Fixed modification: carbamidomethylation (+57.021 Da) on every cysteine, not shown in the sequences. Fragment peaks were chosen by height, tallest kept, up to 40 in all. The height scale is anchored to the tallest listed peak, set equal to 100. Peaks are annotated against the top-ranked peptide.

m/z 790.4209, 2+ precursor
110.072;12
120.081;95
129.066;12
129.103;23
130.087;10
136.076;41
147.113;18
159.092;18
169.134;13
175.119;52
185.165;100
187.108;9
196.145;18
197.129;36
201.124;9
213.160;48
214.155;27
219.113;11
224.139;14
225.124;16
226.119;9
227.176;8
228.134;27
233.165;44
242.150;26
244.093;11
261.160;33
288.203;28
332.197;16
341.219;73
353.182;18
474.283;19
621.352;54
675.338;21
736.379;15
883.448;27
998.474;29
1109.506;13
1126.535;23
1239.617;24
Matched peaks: 120.081 [immonium F]; 159.092 [immonium W]; 175.119 [y(1)]; 185.165 [a(2)]; 213.160 [b(2)]; 214.155 [internal-QL-CO]; 228.134 [internal-VQ]; 242.150 [internal-QL]; 244.093 [internal-QD]; 288.203 [y(2)]; 341.219 [b(3)]; 474.283 [y(3)]; 621.352 [y(4)]; 675.338 [y(10)-H2O^2]; 736.379 [y(5)]; 883.448 [y(6)]; 998.474 [y(7)]; 1109.506 [y(8)-NH3]; 1126.535 [y(8)]; 1239.617 [y(9)]
Leading candidate: LVQLQDFDFWLR, very high, 99%
PTMs: none; Theoretical neutral mass: 1578.8195 Da; Share of listed intensity explained: 66%; Measured neutral mass: 1578.827 Da; Order not fixed by the main ion series: L1-V2

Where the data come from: Material from Vibrio anguillarum was analysed. Digestion protease: trypsin. Fragmentation by HCD; spectra measured on Q Exactive.